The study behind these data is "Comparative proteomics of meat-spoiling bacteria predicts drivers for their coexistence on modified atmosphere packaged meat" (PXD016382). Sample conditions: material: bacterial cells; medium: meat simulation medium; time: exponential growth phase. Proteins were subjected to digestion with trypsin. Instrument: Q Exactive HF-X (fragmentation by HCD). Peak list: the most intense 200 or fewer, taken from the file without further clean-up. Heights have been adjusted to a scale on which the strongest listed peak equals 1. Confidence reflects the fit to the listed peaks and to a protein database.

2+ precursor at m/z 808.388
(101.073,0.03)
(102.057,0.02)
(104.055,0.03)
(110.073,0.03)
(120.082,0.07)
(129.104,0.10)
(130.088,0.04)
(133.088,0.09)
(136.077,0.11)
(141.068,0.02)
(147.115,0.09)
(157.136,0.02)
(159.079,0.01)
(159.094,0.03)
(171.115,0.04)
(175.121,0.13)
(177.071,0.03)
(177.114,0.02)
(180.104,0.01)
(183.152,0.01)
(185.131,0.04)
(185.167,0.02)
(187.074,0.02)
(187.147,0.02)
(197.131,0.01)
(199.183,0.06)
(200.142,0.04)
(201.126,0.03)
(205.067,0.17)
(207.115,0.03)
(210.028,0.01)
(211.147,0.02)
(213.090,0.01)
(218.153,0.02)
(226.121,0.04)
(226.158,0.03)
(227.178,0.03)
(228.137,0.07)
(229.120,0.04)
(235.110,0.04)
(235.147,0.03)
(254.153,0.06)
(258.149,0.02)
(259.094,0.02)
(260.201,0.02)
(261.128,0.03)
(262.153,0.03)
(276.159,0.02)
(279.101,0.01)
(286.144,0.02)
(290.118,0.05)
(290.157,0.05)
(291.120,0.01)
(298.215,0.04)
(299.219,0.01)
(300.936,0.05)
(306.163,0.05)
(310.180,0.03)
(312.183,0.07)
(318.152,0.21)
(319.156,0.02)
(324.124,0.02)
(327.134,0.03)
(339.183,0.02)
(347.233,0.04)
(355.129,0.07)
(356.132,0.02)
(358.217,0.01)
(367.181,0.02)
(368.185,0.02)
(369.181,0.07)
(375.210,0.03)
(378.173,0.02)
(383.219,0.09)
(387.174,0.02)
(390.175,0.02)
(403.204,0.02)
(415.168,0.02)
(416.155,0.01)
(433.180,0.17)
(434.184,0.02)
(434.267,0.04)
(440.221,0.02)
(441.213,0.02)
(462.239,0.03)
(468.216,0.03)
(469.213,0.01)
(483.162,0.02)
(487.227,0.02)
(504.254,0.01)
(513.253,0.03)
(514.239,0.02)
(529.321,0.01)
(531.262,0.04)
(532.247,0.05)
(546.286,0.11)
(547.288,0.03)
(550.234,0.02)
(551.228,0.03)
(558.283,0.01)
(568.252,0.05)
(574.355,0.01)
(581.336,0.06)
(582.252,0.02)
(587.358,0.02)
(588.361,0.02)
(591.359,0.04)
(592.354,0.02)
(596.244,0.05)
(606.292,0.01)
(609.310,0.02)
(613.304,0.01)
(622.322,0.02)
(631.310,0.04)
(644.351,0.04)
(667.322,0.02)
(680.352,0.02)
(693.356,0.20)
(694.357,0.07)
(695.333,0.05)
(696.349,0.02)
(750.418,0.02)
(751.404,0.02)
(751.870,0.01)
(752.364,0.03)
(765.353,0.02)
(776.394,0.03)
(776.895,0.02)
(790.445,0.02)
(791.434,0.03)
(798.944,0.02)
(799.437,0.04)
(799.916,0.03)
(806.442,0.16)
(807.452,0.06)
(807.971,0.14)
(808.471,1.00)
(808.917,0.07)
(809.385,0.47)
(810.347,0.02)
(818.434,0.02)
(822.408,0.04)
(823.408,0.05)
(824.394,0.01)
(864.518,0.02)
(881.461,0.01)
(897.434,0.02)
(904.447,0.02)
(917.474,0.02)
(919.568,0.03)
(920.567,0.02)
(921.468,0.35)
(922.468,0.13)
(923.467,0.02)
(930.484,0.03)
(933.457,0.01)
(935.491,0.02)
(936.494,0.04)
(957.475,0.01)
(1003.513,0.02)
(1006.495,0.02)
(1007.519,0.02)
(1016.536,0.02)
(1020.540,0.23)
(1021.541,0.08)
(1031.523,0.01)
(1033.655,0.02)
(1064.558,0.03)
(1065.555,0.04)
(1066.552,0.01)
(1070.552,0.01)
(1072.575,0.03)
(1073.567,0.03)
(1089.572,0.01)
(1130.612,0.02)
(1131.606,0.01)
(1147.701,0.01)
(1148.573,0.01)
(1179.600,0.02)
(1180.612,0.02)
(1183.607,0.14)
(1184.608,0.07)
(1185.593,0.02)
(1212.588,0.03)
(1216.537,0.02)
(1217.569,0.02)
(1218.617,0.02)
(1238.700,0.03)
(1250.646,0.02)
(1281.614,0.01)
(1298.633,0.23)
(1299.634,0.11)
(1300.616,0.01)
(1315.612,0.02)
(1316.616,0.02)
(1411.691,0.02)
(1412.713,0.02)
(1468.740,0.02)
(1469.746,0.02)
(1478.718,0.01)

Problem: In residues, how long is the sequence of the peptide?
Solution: Number of residues: 13.

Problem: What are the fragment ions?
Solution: immonium M 104.055, immonium H 110.073, immonium F 120.082, immonium Y 136.077, b2-CH4SO 141.068, internal-GL 171.115, y1 175.121, a2 177.071, internal-LD-CO 201.126, b2 205.067, internal-YA-CO 207.115, internal-LD 229.120, internal-YA 235.110, b3-CH4SO 254.153, internal-DY 279.101, internal-GLD 286.144, a3 290.157, y2 312.183, b3 318.152, b3 M+1 319.156, b4-CH4SO 369.181, internal-DYV 378.173, y3 383.219, b4-H2O 415.168, b4 433.180, b4 M+1 434.184, b5-CH4SO 532.247, y4 546.286, y4 M+1 547.288, a5 568.252, b5 596.244, y5 693.356, y5 M+1 694.357, precursor-CH4SO 2+ 776.394, precursor-CH4SO 2+ M+1 776.895, y6 806.442, y6 M+1 807.452, b7 810.347, y7-NH3 904.447, y7 921.468, y7 M+1 922.468, y7 M+2 923.467, y8-NH3 1003.513, b9-CH4SO 1006.495, y8 1020.540, y8 M+1 1021.541, y9 1183.607, y9 M+1 1184.608, y10-NH3 1281.614, y10 1298.633, y10 M+1 1299.634, y12 1468.740, y12 M+1 1469.746

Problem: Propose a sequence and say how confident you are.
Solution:
#1 M(ox)GLDYVDIFYAHR 0.90

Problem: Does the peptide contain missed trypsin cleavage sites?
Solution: None were missed.